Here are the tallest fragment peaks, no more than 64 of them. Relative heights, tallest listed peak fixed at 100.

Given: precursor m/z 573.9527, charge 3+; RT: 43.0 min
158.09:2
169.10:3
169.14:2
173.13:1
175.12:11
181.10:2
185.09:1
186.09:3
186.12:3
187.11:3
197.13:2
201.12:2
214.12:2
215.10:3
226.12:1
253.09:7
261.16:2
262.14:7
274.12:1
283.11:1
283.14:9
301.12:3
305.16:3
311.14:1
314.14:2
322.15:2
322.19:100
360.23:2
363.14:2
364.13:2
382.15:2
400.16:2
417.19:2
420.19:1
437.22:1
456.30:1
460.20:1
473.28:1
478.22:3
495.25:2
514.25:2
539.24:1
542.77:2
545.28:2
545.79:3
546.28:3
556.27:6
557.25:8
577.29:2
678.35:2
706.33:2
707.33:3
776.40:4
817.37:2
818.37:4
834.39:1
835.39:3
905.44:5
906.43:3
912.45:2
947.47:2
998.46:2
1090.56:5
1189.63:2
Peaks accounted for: 175.12: y1 +R, 1090.56: y9, 545.79: y9++, 1189.63: y10 +V, 215.10: b2 +VD, 158.09: y1-NH3, 186.12: y3-H2O++, 187.11: a2
Possible peptides:
1. VDGQMVK(+58.01)ESNGQITR (0.30)

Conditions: Source species: Bombyx mori. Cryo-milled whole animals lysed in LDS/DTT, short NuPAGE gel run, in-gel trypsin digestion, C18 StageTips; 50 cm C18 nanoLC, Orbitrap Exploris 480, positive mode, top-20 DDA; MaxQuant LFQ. The sample: material: whole animal; time: egg, freshly laid (white); stage: egg. The peptides result from digestion with trypsin. MS instrument: Orbitrap Exploris 480 | fragmentation: HCD.